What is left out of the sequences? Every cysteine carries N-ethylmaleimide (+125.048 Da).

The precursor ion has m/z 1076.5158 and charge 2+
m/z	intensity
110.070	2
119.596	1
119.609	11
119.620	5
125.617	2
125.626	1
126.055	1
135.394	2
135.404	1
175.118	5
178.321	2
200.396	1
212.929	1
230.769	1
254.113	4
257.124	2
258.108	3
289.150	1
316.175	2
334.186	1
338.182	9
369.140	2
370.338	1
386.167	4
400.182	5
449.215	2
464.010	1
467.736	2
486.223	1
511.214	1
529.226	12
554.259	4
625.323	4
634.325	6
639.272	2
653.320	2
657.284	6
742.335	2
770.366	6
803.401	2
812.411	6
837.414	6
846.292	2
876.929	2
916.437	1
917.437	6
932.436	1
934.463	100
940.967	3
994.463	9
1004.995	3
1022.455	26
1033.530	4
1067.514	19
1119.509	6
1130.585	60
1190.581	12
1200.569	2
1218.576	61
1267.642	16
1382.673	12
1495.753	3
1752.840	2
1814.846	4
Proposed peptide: (+42.01)-TQQEQIDHPVPPSVSEYR
ID confidence: 0.99
Other possibilities: nothing close
Elemental formula: C93H142N26O33
Monoisotopic mass: 2151.0233 Da
Mass error: -2.9 ppm
Matched intensity: 91%
Observed mass: 2151.017 Da
Order taken from the database: P12-S13, S15-E16
Ions assigned:
  110.070 Imm-H
  175.118 y1
  254.113 b2-H2O
  257.124 internal QQ
  258.108 internal QE
  334.186 internal HPV
  338.182 y2
  386.167 internal QQE
  400.182 b3
  449.215 y3-H2O
  486.223 internal EQID
  511.214 b4-H2O
  529.226 b4
  554.259 y4
  625.323 y11-H2O²⁺
  634.325 y11²⁺
  639.272 b5-H2O
  653.320 y5
  657.284 b5
  770.366 b6
  803.401 y14-H2O²⁺
  812.411 y14²⁺
  837.414 y7
  876.929 y15²⁺
  917.437 y8-NH3
  932.436 y16-NH3²⁺
  934.463 y8
  940.967 y16²⁺
  994.463 a8
  1004.995 y17²⁺
  1022.455 b8
  1033.530 y9
  1067.514 precursor-H2O²⁺
  1119.509 b9
  1130.585 y10
  1190.581 a10
  1200.569 b10-H2O
  1218.576 b10
  1267.642 y11
  1382.673 y12
  1495.753 y13
  1752.840 y15
  1814.846 b16

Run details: Organisms in this study: Yarrowia lipolytica and Rhodotorula toruloides. Sample details: strain: IFO0880; material: cells; method: label-free data-dependent acquisition, Orbitrap Fusion Lumos. Digestion was done with trypsin. Fragmentation used: HCD.